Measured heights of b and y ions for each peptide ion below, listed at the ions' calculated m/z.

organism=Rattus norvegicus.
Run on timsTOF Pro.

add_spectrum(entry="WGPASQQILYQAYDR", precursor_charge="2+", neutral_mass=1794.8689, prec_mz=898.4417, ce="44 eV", mz=[290.146, 412.198, 453.209, 524.246, 627.289, 652.305, 755.347, 815.368, 868.431, 928.452, 981.515, 1041.536, 1144.579, 1169.595, 1272.637, 1297.654, 1343.674, 1384.686, 1552.775, 1609.797], intensity=[55, 92, 65, 71, 76, 71, 46, 56, 85, 100, 72, 30, 54, 78, 18, 19, 21, 19, 28, 9], label=["y2", "b4", "y3", "y4", "b6", "y5", "b7", "y6", "b8", "y7", "b9", "y8", "b10", "y9", "b11", "y10", "b12", "y11", "y13", "y14"])

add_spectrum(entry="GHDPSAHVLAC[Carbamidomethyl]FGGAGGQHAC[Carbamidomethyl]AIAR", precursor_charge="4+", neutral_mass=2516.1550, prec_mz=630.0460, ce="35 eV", mz=[195.088, 310.115, 351.651, 399.706, 401.186, 430.277, 457.728, 463.735, 492.246, 493.246, 520.756, 556.275, 565.237, 573.261, 584.786, 590.308, 613.296, 661.345, 675.306, 686.831, 702.295, 703.817, 739.336, 766.846, 767.846, 796.357, 798.404, 801.364, 802.364, 858.906, 914.448, 926.463, 964.434, 976.970, 983.484, 985.485, 1040.505, 1111.542, 1168.564, 1225.585, 1532.685, 1591.707], intensity=[5, 60, 51, 41, 45, 33, 58, 13, 29, 43, 70, 52, 60, 35, 42, 45, 47, 56, 31, 49, 40, 61, 50, 27, 43, 38, 70, 27, 100, 74, 45, 29, 69, 45, 40, 40, 38, 24, 21, 15, 24, 32], label=["b2", "b3", "b7^2+", "y7^2+", "b8^2+", "y4", "b9^2+", "y8^2+", "y9^2+", "b10^2+", "y10^2+", "y11^2+", "b6", "b11^2+", "y12^2+", "y5", "y13^2+", "y6", "b13^2+", "y14^2+", "b7", "b14^2+", "b15^2+", "y15^2+", "b16^2+", "b17^2+", "y7", "b8", "y16^2+", "y17^2+", "b9", "y8", "b20^2+", "y19^2+", "y9", "b10", "y10", "y11", "y12", "y13", "y15", "b17"])

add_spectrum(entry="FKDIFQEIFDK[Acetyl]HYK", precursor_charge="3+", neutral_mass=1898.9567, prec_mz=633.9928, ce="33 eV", mz=[276.171, 309.174, 310.176, 390.208, 391.198, 440.222, 447.235, 454.729, 496.764, 504.282, 511.271, 561.285, 617.341, 625.314, 642.319, 651.350, 698.848, 732.367, 755.390, 779.409, 795.901, 812.904, 876.951, 877.433, 879.436, 908.451, 992.520, 1021.535, 1121.563, 1168.604, 1249.621, 1396.690], intensity=[13, 5, 13, 13, 14, 17, 12, 18, 9, 14, 17, 20, 26, 13, 8, 32, 23, 74, 11, 10, 13, 36, 25, 16, 100, 37, 48, 15, 9, 9, 8, 7], label=["b2", "y4^2+", "y2", "b6^2+", "b3", "y6^2+", "y3", "b7^2+", "y7^2+", "b4", "b8^2+", "y8^2+", "y4", "y9^2+", "b10^2+", "b5", "y10^2+", "y5", "y11^2+", "b6", "b12^2+", "y12^2+", "y13^2+", "b13^2+", "y6", "b7", "y7", "b8", "y8", "b9", "y9", "y10"])

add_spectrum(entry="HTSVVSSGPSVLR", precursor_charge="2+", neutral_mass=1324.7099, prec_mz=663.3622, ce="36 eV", mz=[425.214, 474.303, 524.283, 571.356, 628.378, 715.410, 802.442, 939.453, 1087.611, 1151.605, 1188.658], intensity=[54, 48, 48, 100, 31, 29, 32, 38, 27, 6, 39], label=["b4", "y4", "b5", "y5", "y6", "y7", "y8", "b10", "y11", "b12", "y12"])

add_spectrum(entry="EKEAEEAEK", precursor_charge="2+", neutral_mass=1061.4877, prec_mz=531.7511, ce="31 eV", mz=[258.145, 347.193, 387.187, 458.225, 587.267, 605.278, 676.315, 787.347, 805.357, 933.452], intensity=[100, 71, 70, 70, 16, 50, 48, 95, 45, 16], label=["b2", "y3", "b3", "b4", "b5", "y5", "y6", "b7", "y7", "y8"])

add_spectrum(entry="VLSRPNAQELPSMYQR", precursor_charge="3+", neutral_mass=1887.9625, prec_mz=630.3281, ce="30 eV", mz=[213.160, 303.178, 369.716, 391.187, 433.746, 447.729, 456.293, 466.241, 498.267, 553.346, 554.809, 597.281, 603.336, 646.852, 667.389, 684.313, 712.372, 717.346, 738.426, 781.366, 795.396, 838.912, 866.484, 894.450, 895.454, 995.527, 1023.493, 1108.611, 1151.551, 1433.684], intensity=[3, 8, 4, 29, 16, 9, 7, 14, 28, 3, 14, 10, 7, 5, 6, 24, 1, 4, 12, 100, 8, 16, 11, 10, 14, 25, 2, 15, 4, 2], label=["b2", "y2", "b7^2+", "y6^2+", "b8^2+", "y7^2+", "b4", "y3", "b9^2+", "b5", "b10^2+", "y4", "b11^2+", "b12^2+", "b6", "y5", "b13^2+", "y12^2+", "b7", "y6", "y13^2+", "y14^2+", "b8", "y7", "y15^2+", "b9", "y8", "b10", "y9", "y12"])